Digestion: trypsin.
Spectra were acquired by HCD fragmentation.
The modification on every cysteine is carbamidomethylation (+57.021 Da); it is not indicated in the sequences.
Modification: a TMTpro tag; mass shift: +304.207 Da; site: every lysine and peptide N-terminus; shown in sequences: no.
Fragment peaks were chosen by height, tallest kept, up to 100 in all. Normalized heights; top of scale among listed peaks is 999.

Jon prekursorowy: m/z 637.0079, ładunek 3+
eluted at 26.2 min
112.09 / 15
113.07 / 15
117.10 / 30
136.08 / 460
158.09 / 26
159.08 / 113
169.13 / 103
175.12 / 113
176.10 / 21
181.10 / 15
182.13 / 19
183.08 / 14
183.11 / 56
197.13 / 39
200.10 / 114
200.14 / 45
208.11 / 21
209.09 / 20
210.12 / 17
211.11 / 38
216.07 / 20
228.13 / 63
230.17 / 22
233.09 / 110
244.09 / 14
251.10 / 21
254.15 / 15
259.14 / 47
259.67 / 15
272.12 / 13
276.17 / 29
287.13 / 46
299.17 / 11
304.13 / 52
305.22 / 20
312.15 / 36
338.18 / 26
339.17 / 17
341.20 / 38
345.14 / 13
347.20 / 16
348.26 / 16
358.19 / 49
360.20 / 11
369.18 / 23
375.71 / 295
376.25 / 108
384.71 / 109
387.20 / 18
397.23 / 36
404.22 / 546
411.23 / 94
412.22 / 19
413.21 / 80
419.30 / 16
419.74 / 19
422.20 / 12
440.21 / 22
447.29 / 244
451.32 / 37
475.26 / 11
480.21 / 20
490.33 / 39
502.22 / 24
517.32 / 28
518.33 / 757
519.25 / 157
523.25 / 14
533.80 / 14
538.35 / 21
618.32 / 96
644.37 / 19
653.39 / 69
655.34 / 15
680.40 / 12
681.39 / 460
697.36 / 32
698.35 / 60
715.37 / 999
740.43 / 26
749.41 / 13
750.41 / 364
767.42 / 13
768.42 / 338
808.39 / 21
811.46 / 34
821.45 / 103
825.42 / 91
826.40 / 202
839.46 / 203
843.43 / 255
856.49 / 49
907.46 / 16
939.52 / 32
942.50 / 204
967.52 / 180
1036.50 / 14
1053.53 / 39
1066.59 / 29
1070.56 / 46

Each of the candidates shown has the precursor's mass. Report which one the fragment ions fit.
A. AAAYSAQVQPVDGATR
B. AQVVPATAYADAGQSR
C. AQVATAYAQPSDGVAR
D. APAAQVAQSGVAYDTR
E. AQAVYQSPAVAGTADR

Which one? A, AAAYSAQVQPVDGATR.

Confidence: 99%
Annotated peaks: y(7) at 715.37, b(3) at 518.33, y(4) at 404.22, Y immonium at 136.08, b(4) at 681.39, b(5)-18 at 750.41, b(5) at 768.42, y(8) at 843.43, b(2) at 447.29, y(9) at 942.50, b(6) at 839.46, y(8)-17 at 826.40, b(7) at 967.52, y(5) at 519.25, int. AQ at 200.10, int. SA at 159.08, y(1) at 175.12, int. YS-18 at 233.09, b(1) at 376.25, b(6)-18 at 821.45, int. PV-28 at 169.13, y(6) at 618.32, y(8)-18 at 825.42, y(8)-18^2 at 413.21, a(4) at 653.39, int. QV at 228.13, y(7)-17 at 698.35, y(7)^2 at 358.19, y(2)-17 at 259.14, y(10) at 1070.56, int. SAQ at 287.13, int. QV-28 at 200.14, a(3) at 490.33, y(10)-17 at 1053.53, int. PV at 197.13, int. PVD at 312.15, a(6) at 811.46, y(7)-18 at 697.36, a(7) at 939.52, b(8) at 1066.59, y(2) at 276.17, y(1)-17 at 158.09, a(5) at 740.43, y(5)-17 at 502.22, int. PVDG at 369.18, int. QPVD at 440.21, int. YS at 251.10, whole tag at 305.22, y(4)-17 at 387.20, a(2) at 419.30, a(1) at 348.26, y(3) at 347.20, R-17 immonium at 112.09, int. DGA at 244.09, int. DGAT at 345.14, int. VDG at 272.12, int. AQV at 299.17